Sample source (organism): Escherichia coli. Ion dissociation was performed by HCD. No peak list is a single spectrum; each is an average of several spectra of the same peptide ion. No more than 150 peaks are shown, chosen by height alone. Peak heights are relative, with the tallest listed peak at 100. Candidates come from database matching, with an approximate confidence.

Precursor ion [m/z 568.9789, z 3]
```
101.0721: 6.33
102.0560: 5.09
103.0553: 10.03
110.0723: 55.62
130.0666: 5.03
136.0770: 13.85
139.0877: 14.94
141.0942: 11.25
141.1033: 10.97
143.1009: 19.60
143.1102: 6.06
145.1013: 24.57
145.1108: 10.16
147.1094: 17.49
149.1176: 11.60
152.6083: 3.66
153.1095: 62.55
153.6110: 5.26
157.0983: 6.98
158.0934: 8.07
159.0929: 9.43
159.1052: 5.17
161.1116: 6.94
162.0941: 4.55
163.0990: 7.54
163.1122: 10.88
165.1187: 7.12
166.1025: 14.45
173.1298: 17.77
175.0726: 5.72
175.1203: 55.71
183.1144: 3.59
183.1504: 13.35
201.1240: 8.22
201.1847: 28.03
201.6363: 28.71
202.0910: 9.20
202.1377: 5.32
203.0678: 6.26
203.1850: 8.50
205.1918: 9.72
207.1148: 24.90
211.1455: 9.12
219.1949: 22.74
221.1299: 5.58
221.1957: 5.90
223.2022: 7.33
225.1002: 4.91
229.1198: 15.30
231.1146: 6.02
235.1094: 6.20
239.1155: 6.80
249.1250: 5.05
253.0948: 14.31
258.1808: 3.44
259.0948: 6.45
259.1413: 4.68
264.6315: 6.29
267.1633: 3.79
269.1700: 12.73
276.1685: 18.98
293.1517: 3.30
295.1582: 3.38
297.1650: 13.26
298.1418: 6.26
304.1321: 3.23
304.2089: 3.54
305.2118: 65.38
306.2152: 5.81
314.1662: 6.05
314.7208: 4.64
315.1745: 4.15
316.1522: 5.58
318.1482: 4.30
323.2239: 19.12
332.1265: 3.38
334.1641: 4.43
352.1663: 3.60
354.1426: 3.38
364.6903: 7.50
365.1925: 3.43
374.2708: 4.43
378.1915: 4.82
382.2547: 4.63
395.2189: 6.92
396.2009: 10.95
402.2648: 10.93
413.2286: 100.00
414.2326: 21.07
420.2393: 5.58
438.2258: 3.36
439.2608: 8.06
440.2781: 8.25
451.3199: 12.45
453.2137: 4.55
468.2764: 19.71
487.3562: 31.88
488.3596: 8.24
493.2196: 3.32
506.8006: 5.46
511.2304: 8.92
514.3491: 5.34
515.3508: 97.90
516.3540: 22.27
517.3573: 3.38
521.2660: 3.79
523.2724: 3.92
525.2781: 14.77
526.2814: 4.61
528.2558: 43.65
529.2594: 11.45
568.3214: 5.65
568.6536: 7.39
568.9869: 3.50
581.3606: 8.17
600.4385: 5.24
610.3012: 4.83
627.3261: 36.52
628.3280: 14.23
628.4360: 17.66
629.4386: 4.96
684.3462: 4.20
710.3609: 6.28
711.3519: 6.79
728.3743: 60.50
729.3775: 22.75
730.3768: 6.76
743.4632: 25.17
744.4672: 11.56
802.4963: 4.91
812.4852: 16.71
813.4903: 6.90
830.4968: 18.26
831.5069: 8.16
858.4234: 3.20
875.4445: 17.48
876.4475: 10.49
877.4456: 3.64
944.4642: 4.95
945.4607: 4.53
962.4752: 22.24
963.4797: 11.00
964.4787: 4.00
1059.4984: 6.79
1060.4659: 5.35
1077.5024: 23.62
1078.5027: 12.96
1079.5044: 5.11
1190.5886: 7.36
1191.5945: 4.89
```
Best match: [+304.2054]-PLLDSFTVDHTR (confidence 0.99)
Chemical formula: C69[13C]7H121N20[15N]O23
Theoretical neutral mass: 1703.9149 Da
Intensity explained: 64%
Cleavages seen: 11 of 11
Organism: Escherichia coli
Residues whose order the peaks leave open: none
Assigned peaks: 110.0723 is imm H, 158.0934 is y1-NH3, 173.1298 is internal-TV-CO, 175.0726 is internal-DS-CO, 175.1203 is y1, 183.1144 is internal-TV-H2O, 201.1240 is internal-TV, 203.0678 is internal-DS, 207.1148 is y3++, 221.1299 is internal-FT-CO, 225.1002 is internal-DH-CO, 229.1198 is internal-LD, 231.1146 is internal-FT-H2O, 235.1094 is internal-SF, 239.1155 is internal-HT, 249.1250 is internal-FT, 253.0948 is internal-DH, 259.1413 is y2-NH3, 264.6315 is y4++, 276.1685 is y2, 298.1418 is internal-LDS-H2O, 305.2118 is tag ion, 306.2152 is tag ion 13C, 314.1662 is y5++, 316.1522 is internal-LDS, 352.1663 is internal-VDH, 354.1426 is internal-DHT, 364.6903 is y6++, 365.1925 is y6++ 13C, 374.2708 is a1, 395.2189 is y3-H2O, 396.2009 is y3-NH3, 402.2648 is b1, 413.2286 is y3, 414.2326 is y3 13C, 438.2258 is y7++, 453.2137 is internal-TVDH, 487.3562 is a2, 488.3596 is a2 13C, 511.2304 is y4-NH3, 515.3508 is b2, 516.3540 is b2 13C, 517.3573 is b2 13C2, 528.2558 is y4, 529.2594 is y4 13C, 568.9869 is p+++, 600.4385 is a3, 610.3012 is y5-NH3, 627.3261 is y5, 628.3280 is y5 13C, 628.4360 is b3, 629.4386 is b3 13C, 710.3609 is y6-H2O, 711.3519 is y6-NH3, 728.3743 is y6, 729.3775 is y6 13C, 730.3768 is y6 13C2, 743.4632 is b4, 744.4672 is b4 13C, 802.4963 is a5, 812.4852 is b5-H2O, 813.4903 is b5-H2O 13C, 830.4968 is b5, 831.5069 is b5 13C, 858.4234 is y7-NH3, 875.4445 is y7, 876.4475 is y7 13C, 877.4456 is y7 13C2, 944.4642 is y8-H2O, 945.4607 is y8-H2O 13C, 962.4752 is y8, 963.4797 is y8 13C, 964.4787 is y8 13C2, 1059.4984 is y9-H2O, 1077.5024 is y9, 1078.5027 is y9 13C, 1079.5044 is y9 13C2, 1190.5886 is y10, 1191.5945 is y10 13C